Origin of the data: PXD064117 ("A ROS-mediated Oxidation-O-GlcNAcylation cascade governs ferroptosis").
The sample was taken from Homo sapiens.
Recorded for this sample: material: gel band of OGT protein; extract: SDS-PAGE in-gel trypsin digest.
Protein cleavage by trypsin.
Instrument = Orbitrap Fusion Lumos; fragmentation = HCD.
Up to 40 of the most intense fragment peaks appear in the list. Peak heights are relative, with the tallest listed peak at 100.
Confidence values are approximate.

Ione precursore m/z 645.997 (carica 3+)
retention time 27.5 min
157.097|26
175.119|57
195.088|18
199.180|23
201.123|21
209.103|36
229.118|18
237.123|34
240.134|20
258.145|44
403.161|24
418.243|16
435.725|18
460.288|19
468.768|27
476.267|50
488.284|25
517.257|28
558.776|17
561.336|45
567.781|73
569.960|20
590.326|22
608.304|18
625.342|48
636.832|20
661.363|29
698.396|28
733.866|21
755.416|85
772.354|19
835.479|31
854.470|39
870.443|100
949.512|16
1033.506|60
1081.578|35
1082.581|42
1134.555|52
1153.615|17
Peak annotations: 175.119 y1, 625.342 y5, 835.479 y7, 661.363 int. PLHEAL, 468.768 y8++, 488.284 y4, 733.866 y13++, 201.123 a2, 569.960 y15+++, 229.118 b2, 608.304 y16+++, 418.243 y7++
Proposed peptide: LDIQDKDGDTPLHEALR - 0.90
Molecular formula: C82H134N24O30; Intensity explained: 25%; Bond coverage: 8 of 16; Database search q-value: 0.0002; Protein: E3 ubiquitin-protein ligase MIB1 (MIB1, Q86YT6); Protein's organism: Homo sapiens; Measured neutral mass: 1934.969 Da; Residues whose order the peaks leave open: I3-Q4, D5-D9, P11-L12, E14-L16